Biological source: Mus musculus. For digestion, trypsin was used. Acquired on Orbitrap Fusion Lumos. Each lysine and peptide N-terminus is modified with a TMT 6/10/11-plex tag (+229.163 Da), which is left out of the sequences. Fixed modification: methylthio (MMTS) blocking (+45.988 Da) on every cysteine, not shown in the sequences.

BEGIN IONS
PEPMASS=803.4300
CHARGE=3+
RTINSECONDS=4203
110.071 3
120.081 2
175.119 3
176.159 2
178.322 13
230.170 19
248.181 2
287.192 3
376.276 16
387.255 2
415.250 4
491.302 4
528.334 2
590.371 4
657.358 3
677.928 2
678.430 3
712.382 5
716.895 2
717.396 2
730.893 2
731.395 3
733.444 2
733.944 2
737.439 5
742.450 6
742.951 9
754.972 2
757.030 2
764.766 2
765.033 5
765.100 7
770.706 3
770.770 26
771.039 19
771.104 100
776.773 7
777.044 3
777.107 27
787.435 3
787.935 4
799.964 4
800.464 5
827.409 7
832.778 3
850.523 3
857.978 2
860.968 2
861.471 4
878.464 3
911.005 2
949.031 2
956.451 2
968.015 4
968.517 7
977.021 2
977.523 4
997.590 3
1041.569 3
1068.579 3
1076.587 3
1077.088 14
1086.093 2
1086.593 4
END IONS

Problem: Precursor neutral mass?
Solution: 2407.268 Da, i.e. (m/z − 1.00728) × 3.

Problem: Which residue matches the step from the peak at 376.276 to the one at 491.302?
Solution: The step is 115.026; aspartate (D) has residue mass 115.027 and matches it.

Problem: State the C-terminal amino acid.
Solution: K, lysine.

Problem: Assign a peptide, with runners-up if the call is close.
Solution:
#1 GQLS[Phospho]DDEKFLFVDK [99%]

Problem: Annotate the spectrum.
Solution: 376.28 = y1, 491.30 = y2, 590.37 = y3, 737.44 = y4, 850.52 = y5, 997.59 = y6, 677.93 = y7²⁺, 742.45 = y8²⁺, 799.96 = y9²⁺, 287.19 = b1, 415.25 = b2, 528.33 = b3, 733.44 = y8-H2O²⁺, 712.38 = b5-H3PO4, 827.41 = b6-H3PO4, 956.45 = b7-H3PO4, 657.36 = b8-H3PO4²⁺, 730.89 = b9-H3PO4²⁺, 787.44 = b10-H3PO4²⁺, 860.97 = b11-H3PO4²⁺, 968.02 = b13-H3PO4²⁺, 387.26 = a2, 770.77 = precursor-H3PO4³⁺, 120.08 = imm F, 230.17 = cleaved tag, 678.43 = y7²⁺+i, 731.40 = b9-H3PO4²⁺+i, 733.94 = y8-H2O²⁺+i, 742.95 = y8²⁺+i, 787.94 = b10-H3PO4²⁺+i, 800.46 = y9²⁺+i, 968.52 = b13-H3PO4²⁺+i

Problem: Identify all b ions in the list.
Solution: b1, b2 and b3.

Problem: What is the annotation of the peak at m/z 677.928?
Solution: m/z 677.928 is identified as y7²⁺, representing the last 7 residues (KFLFVDK), charge 2+.